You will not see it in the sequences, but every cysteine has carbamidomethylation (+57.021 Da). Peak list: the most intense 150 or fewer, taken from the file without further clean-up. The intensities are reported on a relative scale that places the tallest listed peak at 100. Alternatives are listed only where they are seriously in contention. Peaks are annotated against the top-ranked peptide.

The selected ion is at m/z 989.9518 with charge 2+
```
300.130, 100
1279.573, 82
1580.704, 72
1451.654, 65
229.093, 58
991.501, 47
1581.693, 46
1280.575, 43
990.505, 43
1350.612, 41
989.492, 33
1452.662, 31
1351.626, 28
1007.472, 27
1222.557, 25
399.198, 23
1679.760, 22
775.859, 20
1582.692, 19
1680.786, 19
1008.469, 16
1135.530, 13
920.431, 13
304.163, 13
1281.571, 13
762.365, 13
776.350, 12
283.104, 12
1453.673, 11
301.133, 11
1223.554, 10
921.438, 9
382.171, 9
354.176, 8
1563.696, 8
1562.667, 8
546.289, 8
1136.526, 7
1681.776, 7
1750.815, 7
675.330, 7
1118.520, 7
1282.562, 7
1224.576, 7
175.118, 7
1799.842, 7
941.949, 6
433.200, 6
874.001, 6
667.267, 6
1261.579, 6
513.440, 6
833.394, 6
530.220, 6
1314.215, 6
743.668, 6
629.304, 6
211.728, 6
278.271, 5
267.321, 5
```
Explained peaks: 175.118 y1 | 229.093 b2 | 283.104 b3-NH3 | 300.130 b3 | 301.133 b3 isotope | 304.163 y2 | 382.171 b4-NH3 | 399.198 b4 | 433.200 y3 | 546.289 y4 | 675.330 y5 | 762.365 y6 | 833.394 y7 | 920.431 y8 | 921.438 y8 isotope | 1007.472 y9 | 1008.469 y9 isotope | 1135.530 y10 | 1136.526 y10 isotope | 1222.557 y11 | 1223.554 y11 isotope | 1261.579 y12-H2O | 1279.573 y12 | 1280.575 y12 isotope | 1281.571 y12 2nd isotope | 1350.612 y13 | 1351.626 y13 isotope | 1451.654 y14 | 1452.662 y14 isotope | 1453.673 y14 2nd isotope | 1562.667 y15-H2O | 1563.696 y15-NH3 | 1580.704 y15 | 1679.760 y16 | 1750.815 y17
Peptide matches:
1. NNAVETAGSQSSASELEER 0.99
Cleavages seen: 17 of 18
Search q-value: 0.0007
Precursor neutral mass: 1977.889 Da
Order taken from the database: none

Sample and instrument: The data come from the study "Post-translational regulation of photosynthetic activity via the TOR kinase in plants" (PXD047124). Organism(s): Nicotiana benthamiana. Sample details: material: leaf; treatment: AZD-8055 (TOR inhibitor); dose: 10 µM. Proteins were cut into peptides with trypsin. The mass spectrometer used was Q Exactive, with HCD as the fragmentation method.